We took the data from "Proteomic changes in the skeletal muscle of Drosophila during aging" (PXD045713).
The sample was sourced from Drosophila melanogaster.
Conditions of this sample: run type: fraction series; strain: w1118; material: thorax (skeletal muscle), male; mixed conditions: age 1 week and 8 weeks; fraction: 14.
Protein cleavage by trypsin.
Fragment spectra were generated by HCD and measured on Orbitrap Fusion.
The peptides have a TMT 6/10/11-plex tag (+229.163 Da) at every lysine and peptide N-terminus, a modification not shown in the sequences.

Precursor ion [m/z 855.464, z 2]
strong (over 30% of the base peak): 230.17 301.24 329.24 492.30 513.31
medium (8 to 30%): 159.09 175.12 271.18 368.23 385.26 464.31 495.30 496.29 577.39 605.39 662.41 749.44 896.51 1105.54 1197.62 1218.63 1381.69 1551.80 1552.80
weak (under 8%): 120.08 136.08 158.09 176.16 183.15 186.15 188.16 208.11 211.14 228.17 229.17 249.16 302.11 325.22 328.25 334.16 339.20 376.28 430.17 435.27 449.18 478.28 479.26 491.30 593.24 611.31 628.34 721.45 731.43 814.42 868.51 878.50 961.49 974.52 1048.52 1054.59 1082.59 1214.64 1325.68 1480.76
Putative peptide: VYIGSFWDQPLR (99%)
Molecular formula: C79[13C]4H121N18[15N]O20; Share of listed intensity explained: 89%; Backbone bonds with an ion: 10 of 11; Source protein: AT21416p (Past1, Q8T8W3); Position in protein: 255-266; Taxon: Drosophila melanogaster; Measured neutral mass: 1708.913 Da; Residues whose order the peaks leave open: P10-L11
Fragment matches: 513.31 (y4); 230.17 (tag ion); 329.24 (b1); 492.30 (b2); 301.24 (a1); 495.30 (y4-H2O); 175.12 (y1); 1197.62 (b8); 368.23 (y3-NH3); 1381.69 (y11); 496.29 (y4-NH3); 1105.54 (y9); 749.44 (b5); 605.39 (b3); 385.26 (y3); 896.51 (b6); 662.41 (b4); 1218.63 (y10); 159.09 (Imm-W); 464.31 (a2); 271.18 (y2-NH3); 577.39 (a3); 183.15 (int. PL-CO); 868.51 (a6); 211.14 (int. PL); 878.50 (b6-H2O); 1325.68 (b9); 120.08 (Imm-F); 731.43 (b5-H2O); 628.34 (y5); 721.45 (a5); 1048.52 (y8); 158.09 (y1-NH3); 814.42 (y6); 961.49 (y7); 339.20 (int. QPL); 302.11 (int. WD); 1082.59 (b7); 449.18 (int. FWD); 1054.59 (a7); 430.17 (int. WDQ); 611.31 (y5-NH3); 136.08 (Imm-Y); 334.16 (int. FW)